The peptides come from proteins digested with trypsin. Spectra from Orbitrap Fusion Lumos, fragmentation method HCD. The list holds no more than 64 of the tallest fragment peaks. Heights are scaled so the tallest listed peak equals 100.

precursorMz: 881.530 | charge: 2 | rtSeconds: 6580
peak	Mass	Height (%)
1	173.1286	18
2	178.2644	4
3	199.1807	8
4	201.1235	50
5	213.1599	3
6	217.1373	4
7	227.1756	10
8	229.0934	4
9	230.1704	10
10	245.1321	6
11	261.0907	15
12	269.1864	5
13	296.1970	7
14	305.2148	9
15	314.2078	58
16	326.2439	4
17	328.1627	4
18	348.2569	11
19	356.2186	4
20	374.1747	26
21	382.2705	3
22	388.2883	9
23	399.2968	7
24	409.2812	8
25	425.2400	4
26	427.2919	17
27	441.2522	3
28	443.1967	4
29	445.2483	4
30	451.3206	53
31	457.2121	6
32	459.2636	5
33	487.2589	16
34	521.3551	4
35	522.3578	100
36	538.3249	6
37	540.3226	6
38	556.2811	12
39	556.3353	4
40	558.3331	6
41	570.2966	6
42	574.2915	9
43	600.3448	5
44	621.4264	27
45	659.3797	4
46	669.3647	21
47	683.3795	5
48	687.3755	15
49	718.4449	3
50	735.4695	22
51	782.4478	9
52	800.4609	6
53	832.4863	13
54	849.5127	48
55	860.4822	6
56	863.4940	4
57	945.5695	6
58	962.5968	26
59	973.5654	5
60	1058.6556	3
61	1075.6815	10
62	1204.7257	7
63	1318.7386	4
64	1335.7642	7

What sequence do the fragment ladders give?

With a charge of 2+, the precursor at m/z 881.530 amounts to 1761.045 Da as a neutral molecule.

y series from the C-terminal end, starting value H2O + H+ (19.018):
y1 451.3206: +432.3028 = K(+304.21)
y2 522.3578: +71.0372 = A
y3 621.4264: +99.0686 = V
y4 735.4695: +114.0431 = N
y5 849.5127: +114.0432 = N
y6 962.5968: +113.0841 = L/I
y7 1075.6815: +113.0847 = L/I
y8 1204.7257: +129.0442 = E
y9 1335.7642: +131.0385 = M
Remainder from the last y ion to MH+: 426.29 = residues not identified by this step

b ions in order from the N-terminus, measured from a proton (1.007):
b2 201.1235: +200.1162 = perhaps L/I + S, or T + V (order unknown)
b3 314.2078: +113.0843 = L/I
b4 427.2919: +113.0841 = L/I
b5 558.3331: +131.0412 = M
b6 687.3755: +129.0424 = E
b7 800.4609: +113.0854 = L/I

Partial sequence: (200.1162 Da)LLMELLNNVAK(+304.21). Each L may be isoleucine.

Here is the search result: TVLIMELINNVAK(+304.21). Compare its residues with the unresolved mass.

TV weighs 200.116, for the gap of 200.1162.
The peptide's calculated mass is 1761.039 Da.

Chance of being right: 0.99
Annotated peaks: 173.1286 a2 | 199.1807 internal LI-CO | 201.1235 b2 | 213.1599 internal VL | 217.1373 internal IM-CO | 227.1756 internal LI | 229.0934 internal NN | 245.1321 internal IM | 261.0907 internal ME | 296.1970 b3-H2O | 305.2148 tag ion | 314.2078 b3 | 326.2439 internal VLI | 328.1627 internal NNV | 356.2186 internal ELI | 374.1747 internal IME | 399.2968 a4 | 409.2812 b4-H2O | 427.2919 b4 | 451.3206 y1 | 487.2589 internal LIME | 522.3578 y2 | 540.3226 b5-H2O | 558.3331 b5 | 621.4264 y3 | 659.3797 y9-H2O 2+ | 669.3647 b6-H2O | 687.3755 b6 | 718.4449 y4-NH3 | 735.4695 y4 | 782.4478 b7-H2O | 800.4609 b7 | 832.4863 y5-NH3 | 849.5127 y5 | 945.5695 y6-NH3 | 962.5968 y6 | 1058.6556 y7-NH3 | 1075.6815 y7 | 1204.7257 y8 | 1318.7386 y9-NH3 | 1335.7642 y9